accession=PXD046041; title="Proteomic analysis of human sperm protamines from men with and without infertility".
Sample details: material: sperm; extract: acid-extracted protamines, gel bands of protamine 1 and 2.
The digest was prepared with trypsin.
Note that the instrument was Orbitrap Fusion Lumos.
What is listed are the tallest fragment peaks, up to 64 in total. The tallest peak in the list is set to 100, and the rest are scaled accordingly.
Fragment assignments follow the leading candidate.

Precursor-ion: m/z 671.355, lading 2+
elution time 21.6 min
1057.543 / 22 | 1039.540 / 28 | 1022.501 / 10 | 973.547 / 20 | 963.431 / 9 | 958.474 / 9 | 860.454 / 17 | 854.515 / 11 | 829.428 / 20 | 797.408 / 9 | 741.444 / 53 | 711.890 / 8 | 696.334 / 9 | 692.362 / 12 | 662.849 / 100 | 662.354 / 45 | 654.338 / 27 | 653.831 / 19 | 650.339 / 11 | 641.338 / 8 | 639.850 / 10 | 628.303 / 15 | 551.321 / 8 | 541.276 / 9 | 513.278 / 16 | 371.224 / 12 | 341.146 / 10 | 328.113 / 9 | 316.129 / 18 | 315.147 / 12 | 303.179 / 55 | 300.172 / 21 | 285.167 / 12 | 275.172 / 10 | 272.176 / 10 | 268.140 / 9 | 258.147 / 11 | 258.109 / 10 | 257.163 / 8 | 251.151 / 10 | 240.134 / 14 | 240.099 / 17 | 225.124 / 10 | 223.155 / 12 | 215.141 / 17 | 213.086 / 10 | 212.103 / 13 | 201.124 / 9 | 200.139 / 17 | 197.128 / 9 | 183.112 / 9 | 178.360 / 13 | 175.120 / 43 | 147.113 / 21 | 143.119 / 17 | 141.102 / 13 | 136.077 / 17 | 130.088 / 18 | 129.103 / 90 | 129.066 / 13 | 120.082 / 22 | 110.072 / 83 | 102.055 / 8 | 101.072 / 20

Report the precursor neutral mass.
M = (m/z − 1.00728) × 2 = 1340.695 Da.

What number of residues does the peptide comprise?
Residue count: 10.

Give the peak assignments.
101.072  a1+
102.055  immonium E
110.072  immonium H
120.082  immonium F
175.120  y1+
240.099  int. EQ-H2O
258.109  int. EQ
268.140  b2-NH3+
285.167  b2+
303.179  y2+
513.278  b4+
650.339  b5+
662.354  p-H2O++
662.849  p-NH3++
692.362  y5+
797.408  b6+
829.428  y6+
958.474  y7+
1022.501  b8-NH3+
1039.540  b8+
1057.543  y8+

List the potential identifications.
QRVEHFLEQR (almost certain, 99%)

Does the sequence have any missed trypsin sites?
Yes: after R2 (1 in all).

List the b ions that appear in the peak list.
b2, b4, b5, b6 and b8.

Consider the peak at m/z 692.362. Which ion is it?
m/z 692.362 is identified as y5+, representing the last 5 residues (FLEQR), charge 1+.

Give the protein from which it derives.
Receptor expression-enhancing protein 6 (REEP6, Q96HR9), residues 6 to 15.